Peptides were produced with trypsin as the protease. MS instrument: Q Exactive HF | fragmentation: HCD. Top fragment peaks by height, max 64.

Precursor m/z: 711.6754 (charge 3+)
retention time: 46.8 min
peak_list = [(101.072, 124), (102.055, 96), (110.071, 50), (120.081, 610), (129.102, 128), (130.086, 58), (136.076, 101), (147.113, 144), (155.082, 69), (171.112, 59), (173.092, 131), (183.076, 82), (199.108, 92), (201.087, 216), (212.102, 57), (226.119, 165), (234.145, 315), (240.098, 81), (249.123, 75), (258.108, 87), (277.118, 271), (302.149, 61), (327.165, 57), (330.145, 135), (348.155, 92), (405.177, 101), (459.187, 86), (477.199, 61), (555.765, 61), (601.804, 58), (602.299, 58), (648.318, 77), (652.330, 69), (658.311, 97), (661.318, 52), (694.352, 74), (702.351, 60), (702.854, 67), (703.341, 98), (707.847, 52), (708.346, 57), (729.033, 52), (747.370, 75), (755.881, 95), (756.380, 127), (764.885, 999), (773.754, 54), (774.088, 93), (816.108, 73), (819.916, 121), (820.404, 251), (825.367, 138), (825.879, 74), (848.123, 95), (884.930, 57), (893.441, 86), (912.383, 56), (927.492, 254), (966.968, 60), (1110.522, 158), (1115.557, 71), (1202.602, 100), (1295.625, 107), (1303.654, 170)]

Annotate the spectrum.
147.113 is y1, 234.145 is y2, 927.492 is y8, 1115.557 is y10, 1202.602 is y11, 601.804 is y11(2+), 1303.654 is y12, 652.330 is y12(2+), 764.885 is y14(2+), 893.441 is y16(2+), 966.968 is y17(2+), 201.087 is b2, 348.155 is b3, 477.199 is b4, 129.102 is y1-H2O, 130.086 is y1-NH3, 707.847 is y13-NH3(2+), 755.881 is y14-H2O(2+), 756.380 is y14-NH3(2+), 819.916 is y15-H2O(2+), 820.404 is y15-NH3(2+), 884.930 is y16-NH3(2+), 183.076 is b2-H2O, 330.145 is b3-H2O, 459.187 is b4-H2O, 102.055 is a1, 173.092 is a2, 171.112 is int(TP-CO), 199.108 is int(TP), 226.119 is int(QP), 240.098 is int(EQ-H2O), 249.123 is int(FE-CO), 258.108 is int(EQ), 277.118 is int(FE), 327.165 is int(PQT), 405.177 is int(FEQ), 694.352 is int(PPRDLD), 101.072 is imm Q, 120.081 is imm F, 708.346 is y13-NH3(2+) M+1

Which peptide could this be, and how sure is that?
EAFEQPQTSSTPPRDLDSK
Est. probability: 0.99